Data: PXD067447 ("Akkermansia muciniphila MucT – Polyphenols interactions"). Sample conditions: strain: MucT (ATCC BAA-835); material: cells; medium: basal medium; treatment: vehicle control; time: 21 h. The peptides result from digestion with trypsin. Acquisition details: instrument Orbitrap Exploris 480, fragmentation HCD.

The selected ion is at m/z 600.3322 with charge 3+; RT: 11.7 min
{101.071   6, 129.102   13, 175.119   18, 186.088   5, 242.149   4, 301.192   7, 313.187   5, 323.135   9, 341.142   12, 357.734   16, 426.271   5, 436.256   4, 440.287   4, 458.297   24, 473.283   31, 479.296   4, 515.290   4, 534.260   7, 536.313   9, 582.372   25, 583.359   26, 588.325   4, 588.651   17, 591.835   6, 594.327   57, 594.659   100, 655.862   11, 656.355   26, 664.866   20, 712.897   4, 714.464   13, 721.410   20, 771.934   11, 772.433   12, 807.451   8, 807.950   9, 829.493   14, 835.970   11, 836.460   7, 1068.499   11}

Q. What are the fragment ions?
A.
* 101.071 = a_1
* 175.119 = y_1
* 186.088 = b_2
* 242.149 = internal-LQ
* 301.192 = y_5(2+)
* 341.142 = b_4-NH3
* 357.734 = y_6(2+)
* 473.283 = y_4
* 479.296 = y_8(2+)
* 534.260 = b_10-H2O(2+)
* 536.313 = y_9(2+)
* 591.835 = y_10-H2O(2+)
* 594.327 = prec-H2O(3+)
* 594.659 = prec-NH3(3+)
* 655.862 = y_11-H2O(2+)
* 656.355 = y_11-NH3(2+)
* 664.866 = y_11(2+)
* 712.897 = y_12-NH3(2+)
* 714.464 = y_6
* 721.410 = y_12(2+)
* 771.934 = y_13(2+)
* 772.433 = y_13(2+)+i
* 807.451 = y_14(2+)
* 807.950 = y_14(2+)+i
* 829.493 = y_7
* 835.970 = y_15(2+)
* 1068.499 = b_10-NH3

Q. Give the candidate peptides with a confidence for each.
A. QGATLQENKDIKGQIR
Confidence in the match: 0.99